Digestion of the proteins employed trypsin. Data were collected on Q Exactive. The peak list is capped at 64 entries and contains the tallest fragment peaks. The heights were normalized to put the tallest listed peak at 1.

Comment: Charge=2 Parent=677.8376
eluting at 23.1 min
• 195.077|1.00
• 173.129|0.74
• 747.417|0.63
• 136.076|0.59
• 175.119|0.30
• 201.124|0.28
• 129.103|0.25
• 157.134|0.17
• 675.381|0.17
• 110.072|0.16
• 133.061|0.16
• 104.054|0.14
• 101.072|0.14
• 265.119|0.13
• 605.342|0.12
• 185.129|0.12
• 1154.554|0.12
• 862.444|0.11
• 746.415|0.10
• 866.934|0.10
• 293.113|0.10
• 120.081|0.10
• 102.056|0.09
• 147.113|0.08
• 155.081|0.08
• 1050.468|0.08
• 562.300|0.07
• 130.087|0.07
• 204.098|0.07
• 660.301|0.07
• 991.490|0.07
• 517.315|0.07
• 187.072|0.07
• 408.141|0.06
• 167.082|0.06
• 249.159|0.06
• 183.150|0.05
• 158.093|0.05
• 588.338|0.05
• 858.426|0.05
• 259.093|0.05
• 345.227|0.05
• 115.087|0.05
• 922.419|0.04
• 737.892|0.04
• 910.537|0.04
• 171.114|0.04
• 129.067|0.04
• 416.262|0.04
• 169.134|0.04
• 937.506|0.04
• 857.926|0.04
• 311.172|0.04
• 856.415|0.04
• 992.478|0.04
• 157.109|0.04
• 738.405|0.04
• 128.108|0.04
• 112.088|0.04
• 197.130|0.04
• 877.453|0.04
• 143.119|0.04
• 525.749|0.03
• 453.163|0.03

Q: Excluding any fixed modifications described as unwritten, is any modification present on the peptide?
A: No reportable modification.

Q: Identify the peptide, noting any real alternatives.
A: TVYEDPVNYVR, very strong

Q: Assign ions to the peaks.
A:
y1: 175.119
y6: 747.417
y7: 862.444
y8: 991.490
y9: 1154.554
b2: 201.124
y1-H2O: 157.109
y1-NH3: 158.093
a2: 173.129
internal PVN: 311.172
internal YED: 408.141
Imm-E: 102.056
Imm-R-NH3: 112.088
Imm-Y: 136.076